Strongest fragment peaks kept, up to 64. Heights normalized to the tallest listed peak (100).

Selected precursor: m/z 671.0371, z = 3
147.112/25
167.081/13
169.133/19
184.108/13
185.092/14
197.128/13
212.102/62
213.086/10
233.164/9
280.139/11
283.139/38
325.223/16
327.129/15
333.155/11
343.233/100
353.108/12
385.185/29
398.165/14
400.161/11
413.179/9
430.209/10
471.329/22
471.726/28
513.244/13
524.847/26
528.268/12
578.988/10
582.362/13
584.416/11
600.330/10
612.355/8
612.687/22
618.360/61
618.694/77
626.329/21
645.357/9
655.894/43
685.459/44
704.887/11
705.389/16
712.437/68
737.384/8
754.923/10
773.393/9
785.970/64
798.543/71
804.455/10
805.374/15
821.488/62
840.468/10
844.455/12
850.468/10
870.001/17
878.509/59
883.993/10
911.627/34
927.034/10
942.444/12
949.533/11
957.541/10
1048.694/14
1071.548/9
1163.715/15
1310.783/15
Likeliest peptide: [Carbamyl]-DPNAFLFDHLLTLKPVK
Assignment confidence: almost certain, 99%
Modified residues: carbamylation on the N-terminus
Chemical formula: C95H147N23O25
Monoisotopic mass: 2010.0938 Da
Organism: Homo sapiens
Order taken from the database: P15-V16
Fragment ions:
- y1+, 147.11
- y3+, 343.23
- y4+, 471.33
- y5+, 584.42
- y6+, 685.46
- y7+, 798.54
- y8+, 911.63
- y9+, 1048.69
- y9++, 524.85
- y10+, 1163.72
- y10++, 582.36
- y11+, 1310.78
- y11++, 655.89
- y12++, 712.44
- y13++, 785.97
- y14++, 821.49
- y15++, 878.51
- y16++, 927.03
- y16+++, 618.36
- y3-H2O+, 325.22
- y15-NH3++, 870.00
- b3-NH3+, 353.11
- int. PV-CO, 169.13
- int. PN-CO, 184.11
- int. PV, 197.13
- int. PN, 212.10
- int. PNA, 283.14
- int. NAF, 333.16
- int. FDH, 400.16
- int. PNAF, 430.21
- int. LFDH, 513.24
- y16+++ iso1, 618.69

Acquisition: Organism(s): Homo sapiens. Experimental condition: strain: NB4; material: cells; medium: RPMI-1640; method: label-free nanoLC-MS/MS, Q Exactive, Top10 HCD. The protease used was trypsin. The experiment used HCD for fragmentation.